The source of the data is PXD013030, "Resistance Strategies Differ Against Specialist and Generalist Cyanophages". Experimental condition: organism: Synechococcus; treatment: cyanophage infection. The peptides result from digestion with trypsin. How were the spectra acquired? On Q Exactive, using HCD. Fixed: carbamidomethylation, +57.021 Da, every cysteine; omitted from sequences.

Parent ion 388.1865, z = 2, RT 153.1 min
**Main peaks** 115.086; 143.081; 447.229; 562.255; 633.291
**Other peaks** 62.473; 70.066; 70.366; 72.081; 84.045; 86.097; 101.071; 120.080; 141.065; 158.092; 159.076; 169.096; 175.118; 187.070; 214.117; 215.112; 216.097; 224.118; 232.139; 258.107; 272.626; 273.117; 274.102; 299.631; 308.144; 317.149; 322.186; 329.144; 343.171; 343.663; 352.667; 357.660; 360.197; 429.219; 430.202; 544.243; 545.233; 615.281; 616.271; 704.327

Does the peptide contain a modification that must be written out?
No modifications to list.

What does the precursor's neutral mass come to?
The value is 774.358 Da, the product of (m/z − 1.00728) and 2.

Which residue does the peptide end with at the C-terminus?
That is arginine (R).

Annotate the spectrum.
175.118 [y1] | 232.139 [y2] | 360.197 [y3] | 447.229 [y4] | 224.118 [y4++] | 562.255 [y5] | 633.291 [y6] | 317.149 [y6++] | 704.327 [y7] | 352.667 [y7++] | 143.081 [b2] | 214.117 [b3] | 329.144 [b4] | 158.092 [y1-NH3] | 215.112 [y2-NH3] | 343.171 [y3-NH3] | 429.219 [y4-H2O] | 430.202 [y4-NH3] | 545.233 [y5-NH3] | 272.626 [y5-H2O++] | 273.117 [y5-NH3++] | 615.281 [y6-H2O] | 616.271 [y6-NH3] | 308.144 [y6-H2O++] | 343.663 [y7-H2O++] | 115.086 [a2] | 159.076 [internal-AD-CO] | 187.070 [internal-AD] | 216.097 [internal-SQ] | 258.107 [internal-AAD] | 274.102 [internal-ADS] | 84.045 [imm. Q-NH3] | 101.071 [imm. Q]

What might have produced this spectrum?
{"AAADSQGR": 0.99}

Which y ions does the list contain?
y1, y2, y3, y4, y5, y6 and y7.

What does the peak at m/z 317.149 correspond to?
The peak at m/z 317.149 belongs to y6++, i.e. the last 6 residues (ADSQGR), charge 2+.

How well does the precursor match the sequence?
Calculated m/z 388.1883 implies an error of -4.6 ppm.